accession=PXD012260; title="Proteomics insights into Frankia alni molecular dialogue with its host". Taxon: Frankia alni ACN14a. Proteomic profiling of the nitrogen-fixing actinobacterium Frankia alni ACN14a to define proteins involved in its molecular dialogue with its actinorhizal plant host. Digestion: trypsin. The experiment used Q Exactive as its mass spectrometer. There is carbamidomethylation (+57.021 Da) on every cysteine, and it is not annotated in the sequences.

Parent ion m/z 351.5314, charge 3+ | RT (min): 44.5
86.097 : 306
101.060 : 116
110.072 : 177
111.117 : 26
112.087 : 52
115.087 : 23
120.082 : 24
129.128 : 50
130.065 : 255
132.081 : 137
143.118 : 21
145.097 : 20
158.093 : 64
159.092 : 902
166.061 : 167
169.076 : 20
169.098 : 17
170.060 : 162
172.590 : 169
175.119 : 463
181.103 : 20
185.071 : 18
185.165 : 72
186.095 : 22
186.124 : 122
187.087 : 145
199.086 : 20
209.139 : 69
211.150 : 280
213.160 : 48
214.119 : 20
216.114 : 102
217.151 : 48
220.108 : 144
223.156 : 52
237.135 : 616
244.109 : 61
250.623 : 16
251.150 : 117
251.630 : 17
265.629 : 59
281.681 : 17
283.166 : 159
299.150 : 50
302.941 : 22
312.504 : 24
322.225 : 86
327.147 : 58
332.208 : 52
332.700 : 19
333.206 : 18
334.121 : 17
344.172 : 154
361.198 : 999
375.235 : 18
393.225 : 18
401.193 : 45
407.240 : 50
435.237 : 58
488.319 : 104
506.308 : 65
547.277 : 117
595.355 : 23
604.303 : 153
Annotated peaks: {"imm(L/I)": 86.097, "imm(H)": 110.072, "imm(R-NH3)": 112.087, "y1-NH3": 158.093, "imm(W)": 159.092, "y2-NH3(2+)": 172.590, "y1": 175.119, "y2(2+)": 181.103, "int. LV-CO": 185.165, "a2": 209.139, "int. LV": 213.160, "int. GW-CO": 216.114, "int. HL-CO": 223.156, "b2": 237.135, "int. GW": 244.109, "int. HL": 251.150, "y3-NH3(2+)": 265.629, "a3": 322.225, "b3-H2O": 332.208, "y2-NH3": 344.172, "y2": 361.198, "int. HLVG": 407.240, "b5": 506.308, "y3": 547.277, "y4": 604.303}
Possible peptides: {"VHLVGWWR": "99%"}
Formula: C52H73N15O9 | Theoretical neutral mass: 1051.5716 Da | Error: +0.8 ppm | Explained intensity: 66% | Bonds covered: 5 of 7 | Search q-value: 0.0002 | Protein's organism: Frankia alni | Observed mass: 1051.572 Da | Order not shown by the fragments: V1-H2, L3-V4